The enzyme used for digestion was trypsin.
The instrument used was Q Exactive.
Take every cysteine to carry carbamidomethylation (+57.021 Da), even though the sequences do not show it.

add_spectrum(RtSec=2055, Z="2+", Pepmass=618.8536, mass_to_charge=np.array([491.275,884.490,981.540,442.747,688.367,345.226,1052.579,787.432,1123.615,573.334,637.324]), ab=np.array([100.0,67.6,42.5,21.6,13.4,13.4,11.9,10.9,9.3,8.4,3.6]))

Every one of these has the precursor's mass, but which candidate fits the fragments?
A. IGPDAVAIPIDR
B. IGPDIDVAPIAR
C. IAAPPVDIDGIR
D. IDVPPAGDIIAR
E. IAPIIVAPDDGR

C

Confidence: secure
Identified fragments:
| m/z | ion |
|---|---|
| 345.226 | y3 |
| 442.747 | y8++ |
| 491.275 | y9++ |
| 573.334 | y5 |
| 637.324 | int. PPVDID |
| 688.367 | y6 |
| 787.432 | y7 |
| 884.490 | y8 |
| 981.540 | y9 |
| 1052.579 | y10 |
| 1123.615 | y11 |